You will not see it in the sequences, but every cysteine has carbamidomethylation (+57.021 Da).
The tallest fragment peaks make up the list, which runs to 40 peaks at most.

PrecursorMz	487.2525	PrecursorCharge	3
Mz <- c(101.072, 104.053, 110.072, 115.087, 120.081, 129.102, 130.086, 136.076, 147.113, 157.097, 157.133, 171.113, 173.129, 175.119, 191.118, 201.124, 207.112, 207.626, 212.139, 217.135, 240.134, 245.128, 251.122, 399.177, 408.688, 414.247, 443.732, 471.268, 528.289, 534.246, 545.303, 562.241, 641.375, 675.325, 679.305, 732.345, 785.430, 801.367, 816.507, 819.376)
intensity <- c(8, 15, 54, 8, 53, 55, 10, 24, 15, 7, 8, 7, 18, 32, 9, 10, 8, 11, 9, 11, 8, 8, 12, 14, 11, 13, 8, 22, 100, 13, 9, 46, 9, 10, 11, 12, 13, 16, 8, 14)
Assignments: 110.072 -> imm(H); 120.081 -> imm(F); 136.076 -> imm(Y); 171.113 -> int(LG); 173.129 -> int(SI-28); 175.119 -> y1; 201.124 -> int(SI); 207.626 -> y4^2+; 240.134 -> int(PAA); 399.177 -> b4; 414.247 -> y4; 471.268 -> y5; 528.289 -> y6; 534.246 -> a5; 562.241 -> b5; 641.375 -> y7; 675.325 -> b6; 732.345 -> b7; 785.430 -> y9; 801.367 -> b8-18; 819.376 -> b8
Ranking:
* HGGFYLGSIGGPAAR (confident, 99%)
Elemental formula: C66H98N20O18 | Theoretical neutral mass: 1458.7368 Da | Precursor mass error: -0.8 ppm | Matched intensity: 68% | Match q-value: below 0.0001 | Source protein: Fumarate hydratase class I (fumB, Q1D7K8) | Position in protein: 499-513 | Organism: Myxococcus xanthus

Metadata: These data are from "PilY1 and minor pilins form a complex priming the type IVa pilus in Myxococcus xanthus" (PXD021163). The sample was prepared from Myxococcus xanthus DK 1622. Sample conditions: strain: DK1622 derivative. enzyme=trypsin. Note that the instrument was Q Exactive.